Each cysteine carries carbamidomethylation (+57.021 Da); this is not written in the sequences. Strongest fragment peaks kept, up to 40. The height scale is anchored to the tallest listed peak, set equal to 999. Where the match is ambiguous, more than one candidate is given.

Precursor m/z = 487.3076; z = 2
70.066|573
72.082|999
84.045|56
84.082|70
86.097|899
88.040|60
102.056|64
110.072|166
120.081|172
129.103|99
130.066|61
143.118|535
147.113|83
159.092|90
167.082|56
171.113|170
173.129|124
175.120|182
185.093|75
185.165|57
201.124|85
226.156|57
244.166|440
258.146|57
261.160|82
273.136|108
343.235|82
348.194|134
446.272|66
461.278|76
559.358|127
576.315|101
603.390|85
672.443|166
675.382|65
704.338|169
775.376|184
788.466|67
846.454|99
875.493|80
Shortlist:
- GLSLFIVPK, 0.99
Modified residues: none; Molecular formula: C48H80N10O11; Theoretical neutral mass: 972.6008 Da; Mass error: -0.2 ppm; Matched intensity: 70%; Backbone bonds with an ion: 6 of 8; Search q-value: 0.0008; Protein: Acyl-CoA dehydrogenase (mmgC10, A0ABY3Z2E0); Position in protein: 225-233; Species: Streptomyces rimosus; Neutral mass: 972.601 Da
Ion assignments: 147.113 -> y_1, 244.166 -> y_2, 343.235 -> y_3, 603.390 -> y_5, 171.113 -> b_2, 258.146 -> b_3, 129.103 -> y_1-H2O, 226.156 -> y_2-H2O, 143.118 -> a_2, 173.129 -> int LS-CO, 201.124 -> int LS, 261.160 -> int LF, 348.194 -> int SLF, 461.278 -> int LSLF, 70.066 -> imm. P, 72.082 -> imm. V, 84.082 -> imm. K-NH3, 86.097 -> imm. L/I, 120.081 -> imm. F

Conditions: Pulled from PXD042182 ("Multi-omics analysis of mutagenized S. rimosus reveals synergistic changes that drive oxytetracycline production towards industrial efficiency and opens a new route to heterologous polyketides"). Species: Streptomyces rimosus subsp. rimosus. Conditions of this sample: material: cells. Peptides were produced with trypsin as the protease. The data come from Q Exactive HF. Peaks come from MaxQuant's processed lists, in which most multiply charged fragments are given as 1+.